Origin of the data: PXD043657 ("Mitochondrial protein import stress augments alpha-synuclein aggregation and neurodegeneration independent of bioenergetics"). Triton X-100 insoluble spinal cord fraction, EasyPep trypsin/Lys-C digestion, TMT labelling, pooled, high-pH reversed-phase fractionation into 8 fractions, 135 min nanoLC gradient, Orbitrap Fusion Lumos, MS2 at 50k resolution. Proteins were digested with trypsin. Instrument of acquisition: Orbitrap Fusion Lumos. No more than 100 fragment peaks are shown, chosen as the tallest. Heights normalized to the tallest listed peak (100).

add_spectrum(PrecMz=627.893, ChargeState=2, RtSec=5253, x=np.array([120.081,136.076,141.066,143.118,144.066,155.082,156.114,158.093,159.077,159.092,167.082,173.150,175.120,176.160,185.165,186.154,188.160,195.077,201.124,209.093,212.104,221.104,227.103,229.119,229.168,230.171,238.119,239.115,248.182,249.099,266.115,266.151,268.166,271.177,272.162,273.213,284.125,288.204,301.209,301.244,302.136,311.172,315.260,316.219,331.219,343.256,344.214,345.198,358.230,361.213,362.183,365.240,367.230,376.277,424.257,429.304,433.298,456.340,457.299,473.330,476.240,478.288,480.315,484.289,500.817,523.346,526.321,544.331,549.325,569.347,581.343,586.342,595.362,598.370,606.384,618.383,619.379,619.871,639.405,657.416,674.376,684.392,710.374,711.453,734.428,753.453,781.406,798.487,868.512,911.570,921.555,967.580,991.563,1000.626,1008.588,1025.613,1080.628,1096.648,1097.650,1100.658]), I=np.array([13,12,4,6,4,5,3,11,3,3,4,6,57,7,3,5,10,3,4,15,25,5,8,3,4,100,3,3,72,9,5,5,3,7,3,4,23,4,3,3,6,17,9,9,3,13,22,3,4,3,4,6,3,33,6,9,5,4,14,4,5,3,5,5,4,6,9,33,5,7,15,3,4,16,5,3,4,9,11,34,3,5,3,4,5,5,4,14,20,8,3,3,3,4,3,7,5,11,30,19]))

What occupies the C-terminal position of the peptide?
Arginine [R].

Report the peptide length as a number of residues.
Residues: 9.

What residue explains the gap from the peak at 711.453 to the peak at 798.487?
Gap 87.034: serine (S), residue mass 87.032.

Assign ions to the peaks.
175.120 is y1 | 288.204 is y2 | 598.370 is y5 | 711.453 is y6 | 798.487 is y7 | 911.570 is y8 | 344.214 is b1 | 457.299 is b2 | 544.331 is b3 | 657.416 is b4 | 868.512 is b6 | 967.580 is b7 | 158.093 is y1-NH3 | 271.177 is y2-NH3 | 484.289 is y4-NH3 | 581.343 is y5-NH3 | 526.321 is b3-H2O | 639.405 is b4-H2O | 316.219 is a1 | 429.304 is a2 | 619.379 is p-NH3++ | 311.172 is int PNV | 424.257 is int IPNV | 230.171 is cleaved tag

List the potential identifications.
(tmt)-NISIPNVLR
Probability correct: 99%
Alternatives: -

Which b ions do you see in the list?
b1, b2, b3, b4, b6 and b7.

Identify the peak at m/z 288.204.
At m/z 288.204: y2, corresponding to the last 2 residues (LR), charge 1+.

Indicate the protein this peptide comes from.
N-acyl-phosphatidylethanolamine-hydrolyzing phospholipase D (Napepld, Q8BH82), residues 74 to 82.

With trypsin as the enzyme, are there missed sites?
There are none.